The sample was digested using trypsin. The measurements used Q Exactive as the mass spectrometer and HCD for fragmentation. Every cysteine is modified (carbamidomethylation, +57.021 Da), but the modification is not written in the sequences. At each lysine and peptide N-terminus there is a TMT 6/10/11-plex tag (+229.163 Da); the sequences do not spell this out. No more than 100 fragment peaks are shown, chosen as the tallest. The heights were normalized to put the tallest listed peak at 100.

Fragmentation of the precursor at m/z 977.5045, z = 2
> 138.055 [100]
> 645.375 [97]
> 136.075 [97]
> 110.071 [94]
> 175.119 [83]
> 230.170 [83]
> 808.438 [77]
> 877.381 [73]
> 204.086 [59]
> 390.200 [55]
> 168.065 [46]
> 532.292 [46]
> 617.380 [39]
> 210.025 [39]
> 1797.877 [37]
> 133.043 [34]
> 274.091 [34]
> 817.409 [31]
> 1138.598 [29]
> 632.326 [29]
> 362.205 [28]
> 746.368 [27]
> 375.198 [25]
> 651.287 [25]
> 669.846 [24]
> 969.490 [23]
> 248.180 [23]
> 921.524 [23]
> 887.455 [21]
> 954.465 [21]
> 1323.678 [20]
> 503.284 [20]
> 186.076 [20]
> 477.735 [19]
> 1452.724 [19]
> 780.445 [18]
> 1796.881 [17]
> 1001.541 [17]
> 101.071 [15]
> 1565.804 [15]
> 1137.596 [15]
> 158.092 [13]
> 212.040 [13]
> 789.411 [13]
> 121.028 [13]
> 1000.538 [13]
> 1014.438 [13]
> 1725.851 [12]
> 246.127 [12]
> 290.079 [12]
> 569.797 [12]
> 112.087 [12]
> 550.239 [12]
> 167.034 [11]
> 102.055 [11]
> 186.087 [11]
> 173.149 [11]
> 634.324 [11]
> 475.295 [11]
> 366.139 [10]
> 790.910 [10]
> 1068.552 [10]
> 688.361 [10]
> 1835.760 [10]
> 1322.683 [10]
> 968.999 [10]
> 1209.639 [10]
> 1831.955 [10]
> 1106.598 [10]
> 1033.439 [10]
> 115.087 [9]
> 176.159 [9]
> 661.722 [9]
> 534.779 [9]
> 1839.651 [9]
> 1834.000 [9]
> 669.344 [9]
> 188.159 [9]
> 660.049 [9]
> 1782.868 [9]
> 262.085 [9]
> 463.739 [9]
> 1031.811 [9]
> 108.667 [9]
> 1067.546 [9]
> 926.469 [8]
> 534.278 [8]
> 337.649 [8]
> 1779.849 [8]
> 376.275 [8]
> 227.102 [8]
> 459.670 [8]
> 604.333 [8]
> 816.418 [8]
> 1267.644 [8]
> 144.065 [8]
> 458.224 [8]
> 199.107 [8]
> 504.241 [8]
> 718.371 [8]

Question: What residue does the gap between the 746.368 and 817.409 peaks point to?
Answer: The gap amounts to 71.041; the matching residue is alanine (A) at residue mass 71.037.

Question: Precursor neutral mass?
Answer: Using (m/z − 1.00728) × 2, the mass is 1952.994 Da.

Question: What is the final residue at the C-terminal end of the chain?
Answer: The residue is arginine (R).

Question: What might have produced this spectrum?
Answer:
1) CLENAHLAQALEAER (99%)

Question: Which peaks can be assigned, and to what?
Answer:
101.071,imm Q
102.055,imm E
110.071,imm H
112.087,imm R-17
133.043,imm C(cam)
158.092,y1-17
175.119,y1
230.170,tag ion
362.205,a1
375.198,y3
390.200,b1
503.284,b2
504.241,y4
534.278,b7(2+)
534.779,b7(2+) isotope
569.797,b8(2+)
604.333,a3
632.326,b3
669.344,b10(2+)
688.361,y6
718.371,a4
746.368,b4
789.411,a5
816.418,y7
817.409,b5
887.455,y8
926.469,a6
954.465,b6
968.999,p-17(2+)
1000.538,y9
1067.546,b7
1068.552,b7 isotope
1137.596,y10
1322.683,y12

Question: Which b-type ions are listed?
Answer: b1, b2, b3, b4, b5, b6, b7, b8 and b10.

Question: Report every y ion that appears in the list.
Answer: y1, y3, y4, y6, y7, y8, y9, y10 and y12.